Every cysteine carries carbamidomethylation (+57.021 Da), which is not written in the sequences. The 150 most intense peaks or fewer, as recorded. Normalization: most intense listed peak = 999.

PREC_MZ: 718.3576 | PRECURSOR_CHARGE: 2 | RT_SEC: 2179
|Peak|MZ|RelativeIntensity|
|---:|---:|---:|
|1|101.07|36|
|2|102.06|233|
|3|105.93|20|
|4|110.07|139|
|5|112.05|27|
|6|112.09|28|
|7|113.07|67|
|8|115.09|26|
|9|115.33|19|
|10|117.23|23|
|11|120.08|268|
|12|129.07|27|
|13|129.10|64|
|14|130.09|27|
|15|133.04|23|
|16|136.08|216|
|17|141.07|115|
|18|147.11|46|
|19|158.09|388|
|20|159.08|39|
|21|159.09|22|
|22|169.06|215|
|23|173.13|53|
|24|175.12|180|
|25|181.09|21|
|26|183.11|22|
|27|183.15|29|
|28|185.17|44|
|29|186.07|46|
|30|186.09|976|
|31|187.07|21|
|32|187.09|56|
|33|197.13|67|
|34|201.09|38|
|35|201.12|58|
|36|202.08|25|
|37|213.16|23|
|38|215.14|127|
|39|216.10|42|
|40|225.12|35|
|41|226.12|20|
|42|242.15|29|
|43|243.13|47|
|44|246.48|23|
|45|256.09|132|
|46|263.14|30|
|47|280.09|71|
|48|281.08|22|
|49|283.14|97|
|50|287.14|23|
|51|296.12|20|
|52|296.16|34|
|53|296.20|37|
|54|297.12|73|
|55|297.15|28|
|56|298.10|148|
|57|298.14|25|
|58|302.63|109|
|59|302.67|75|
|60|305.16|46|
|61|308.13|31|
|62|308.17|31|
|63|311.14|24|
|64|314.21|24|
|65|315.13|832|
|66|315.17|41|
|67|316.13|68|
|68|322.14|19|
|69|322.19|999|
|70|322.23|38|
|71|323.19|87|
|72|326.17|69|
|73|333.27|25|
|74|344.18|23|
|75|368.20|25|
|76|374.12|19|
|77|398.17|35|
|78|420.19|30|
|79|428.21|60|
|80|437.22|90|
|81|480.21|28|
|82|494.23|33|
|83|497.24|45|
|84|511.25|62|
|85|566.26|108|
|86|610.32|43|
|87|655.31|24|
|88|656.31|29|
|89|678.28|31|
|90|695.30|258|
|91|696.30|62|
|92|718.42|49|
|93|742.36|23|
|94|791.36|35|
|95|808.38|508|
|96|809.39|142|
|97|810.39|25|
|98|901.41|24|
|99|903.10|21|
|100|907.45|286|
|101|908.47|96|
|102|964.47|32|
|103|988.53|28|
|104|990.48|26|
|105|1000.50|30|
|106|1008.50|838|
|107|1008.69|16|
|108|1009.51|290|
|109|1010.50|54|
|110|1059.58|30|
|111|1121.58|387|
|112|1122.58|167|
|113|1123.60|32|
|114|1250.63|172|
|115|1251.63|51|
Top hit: NAEITVIEEDFR [very high]
Modifications: none
Molecular formula: C62H98N16O23
Precursor error: +1.1 ppm
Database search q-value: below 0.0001
Protein match: Alpha actinin sarcomeric (EmuJ_000856100, A0A068Y8Y2)
Protein positions: 62-73
Protein's organism: Echinococcus multilocularis
Neutral mass: 1434.701 Da
Stretches of unproven order: N1-A2
Matched peaks:
102.06  Imm-E
112.09  Imm-R-NH3
120.08  Imm-F
158.09  a2
169.06  b2-NH3
173.13  TV-CO internal
175.12  y1
183.11  TV-H2O internal
185.17  VI-CO internal
186.09  b2
187.09  b2 13C
197.13  IT-H2O internal
201.09  AE internal
201.12  TV internal
213.16  VI internal
215.14  IT internal
225.12  EI-H2O internal
243.13  EI internal
287.14  a3
296.20  ITV-H2O internal
297.12  b3-H2O
298.10  b3-NH3
305.16  y2-NH3
314.21  ITV internal
315.13  b3
316.13  b3 13C
322.19  y2
323.19  y2 13C
326.17  EIT-H2O internal
344.18  EIT internal
374.12  EED internal
420.19  y3-NH3
428.21  b4
437.22  y3
511.25  b5-H2O
566.26  y4
610.32  b6-H2O
678.28  y5-NH3
695.30  y5
696.30  y5 13C
791.36  y6-NH3
808.38  y6
809.39  y6 13C
810.39  y6 13C2
907.45  y7
990.48  y8-H2O
1008.50  y8
1009.51  y8 13C
1121.58  y9
1122.58  y9 13C
1250.63  y10
1251.63  y10 13C

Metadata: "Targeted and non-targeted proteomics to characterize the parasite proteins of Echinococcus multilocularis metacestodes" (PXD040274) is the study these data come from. Sample source (organism): Echinococcus multilocularis. Sample conditions: material: metacestode vesicle tissue; method: nanoLC C18, Q Exactive, data-dependent label-free. The peptides come from proteins digested with trypsin. Fragmentation used: HCD.